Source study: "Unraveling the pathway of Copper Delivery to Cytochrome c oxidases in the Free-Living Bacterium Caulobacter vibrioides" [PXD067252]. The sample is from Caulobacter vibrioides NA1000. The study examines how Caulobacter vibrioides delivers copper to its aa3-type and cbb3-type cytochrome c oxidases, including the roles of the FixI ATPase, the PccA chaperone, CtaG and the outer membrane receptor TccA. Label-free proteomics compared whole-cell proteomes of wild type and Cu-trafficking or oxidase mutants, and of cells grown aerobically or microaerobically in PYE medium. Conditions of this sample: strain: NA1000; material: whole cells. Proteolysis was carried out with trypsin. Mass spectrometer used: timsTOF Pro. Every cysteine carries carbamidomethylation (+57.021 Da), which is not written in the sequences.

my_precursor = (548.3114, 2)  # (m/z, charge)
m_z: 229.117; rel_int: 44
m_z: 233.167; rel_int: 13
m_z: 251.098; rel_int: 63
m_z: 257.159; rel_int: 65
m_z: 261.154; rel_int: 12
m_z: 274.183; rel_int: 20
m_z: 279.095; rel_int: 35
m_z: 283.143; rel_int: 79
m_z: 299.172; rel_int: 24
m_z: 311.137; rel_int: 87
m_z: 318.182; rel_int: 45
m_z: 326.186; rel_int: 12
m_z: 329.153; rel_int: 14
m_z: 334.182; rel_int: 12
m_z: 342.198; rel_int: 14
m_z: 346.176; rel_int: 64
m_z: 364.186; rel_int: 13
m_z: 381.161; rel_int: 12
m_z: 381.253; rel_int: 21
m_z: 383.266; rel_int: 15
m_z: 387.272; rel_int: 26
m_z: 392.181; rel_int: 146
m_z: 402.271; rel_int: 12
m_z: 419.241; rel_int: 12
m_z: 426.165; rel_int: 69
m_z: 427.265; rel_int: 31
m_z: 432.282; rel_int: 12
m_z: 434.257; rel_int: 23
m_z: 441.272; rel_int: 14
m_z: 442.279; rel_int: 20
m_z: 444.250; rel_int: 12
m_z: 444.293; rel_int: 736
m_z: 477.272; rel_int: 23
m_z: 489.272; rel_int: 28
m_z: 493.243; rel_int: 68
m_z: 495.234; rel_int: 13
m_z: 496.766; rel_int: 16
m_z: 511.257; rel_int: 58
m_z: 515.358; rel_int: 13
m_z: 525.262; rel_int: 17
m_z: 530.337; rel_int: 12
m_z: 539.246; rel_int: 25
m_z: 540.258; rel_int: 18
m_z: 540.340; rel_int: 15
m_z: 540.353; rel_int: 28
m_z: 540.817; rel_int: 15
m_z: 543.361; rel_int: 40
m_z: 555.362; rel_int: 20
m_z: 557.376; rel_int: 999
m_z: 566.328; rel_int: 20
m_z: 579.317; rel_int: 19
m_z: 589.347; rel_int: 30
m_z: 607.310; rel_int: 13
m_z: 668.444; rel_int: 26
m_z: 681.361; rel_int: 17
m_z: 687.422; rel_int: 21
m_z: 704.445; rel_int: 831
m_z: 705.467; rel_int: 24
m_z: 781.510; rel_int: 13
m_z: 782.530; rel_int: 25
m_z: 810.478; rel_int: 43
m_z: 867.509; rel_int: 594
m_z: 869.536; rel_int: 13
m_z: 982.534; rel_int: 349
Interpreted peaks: 557.376 is y5 | 704.445 is y6 | 444.293 is y4 | 867.509 is y7 | 982.534 is y8 | 392.181 is b3 | 311.137 is internal YF | 283.143 is internal YF-CO | 426.165 is internal DYF | 257.159 is y2-NH3 | 511.257 is a4 | 318.182 is internal FLG | 229.117 is b2 | 279.095 is internal DY | 427.265 is y4-NH3 | 540.353 is y5-NH3 | 387.272 is y3 | 539.246 is b4 | 434.257 is y7++ | 687.422 is y6-NH3 | 383.266 is internal LGIV | 364.186 is a3
Sequences that fit:
- LDYFLGIVR (confident)
PTMs: none | Intensity explained: 83% | Cleavages seen: 6 of 8 | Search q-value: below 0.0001 | Organism: Caulobacter vibrioides
Likely co-fragmented peptide: VDVLLLVPAR [z=2] - 442.279 is y4 | 540.340 is b5 | 555.362 is y5 | 668.444 is y6